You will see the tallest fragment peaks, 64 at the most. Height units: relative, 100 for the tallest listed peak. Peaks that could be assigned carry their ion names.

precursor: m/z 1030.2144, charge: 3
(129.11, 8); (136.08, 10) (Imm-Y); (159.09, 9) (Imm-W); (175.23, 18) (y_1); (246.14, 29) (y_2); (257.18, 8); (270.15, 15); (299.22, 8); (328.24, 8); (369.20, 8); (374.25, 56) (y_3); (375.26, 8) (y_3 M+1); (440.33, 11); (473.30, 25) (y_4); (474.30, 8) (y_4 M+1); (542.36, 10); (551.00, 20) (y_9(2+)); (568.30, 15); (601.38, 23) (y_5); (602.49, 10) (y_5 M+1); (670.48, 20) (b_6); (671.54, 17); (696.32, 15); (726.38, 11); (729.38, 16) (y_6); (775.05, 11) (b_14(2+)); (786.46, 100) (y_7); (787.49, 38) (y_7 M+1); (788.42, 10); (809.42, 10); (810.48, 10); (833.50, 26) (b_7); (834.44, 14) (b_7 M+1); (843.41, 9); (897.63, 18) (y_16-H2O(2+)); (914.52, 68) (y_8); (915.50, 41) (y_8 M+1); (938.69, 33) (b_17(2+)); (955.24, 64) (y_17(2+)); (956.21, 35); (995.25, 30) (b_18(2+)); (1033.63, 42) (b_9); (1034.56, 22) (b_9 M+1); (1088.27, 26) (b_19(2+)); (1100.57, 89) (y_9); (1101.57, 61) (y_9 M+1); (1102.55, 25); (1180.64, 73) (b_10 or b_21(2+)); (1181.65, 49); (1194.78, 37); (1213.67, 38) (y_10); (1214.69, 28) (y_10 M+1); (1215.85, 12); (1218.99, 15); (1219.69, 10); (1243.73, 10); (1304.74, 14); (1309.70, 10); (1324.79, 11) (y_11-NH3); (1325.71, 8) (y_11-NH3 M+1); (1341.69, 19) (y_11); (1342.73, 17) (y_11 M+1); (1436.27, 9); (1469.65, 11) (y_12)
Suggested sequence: KTVDLLYSIFPGDVAQQLWQGQQVQAR
Est. probability: 0.99
Alternatives: n/a
Formula: C140H218N38O41 | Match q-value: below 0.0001 | Protein: Guanylate cyclase soluble subunit alpha-2 (Gucy1a2, F8VQK3) | Residues: 487-513 | Organism: Mus musculus | Neutral mass: 3087.621 Da

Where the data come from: Sampled organism(s): Mus musculus. Sample details: strain: Swiss; material: brain synaptic membrane fraction; time: postnatal day 15. Proteins were digested with trypsin. Note that the data were acquired on Orbitrap Fusion with HCD fragmentation. Fragment masses are of low resolution, good to about 0.5 m/z.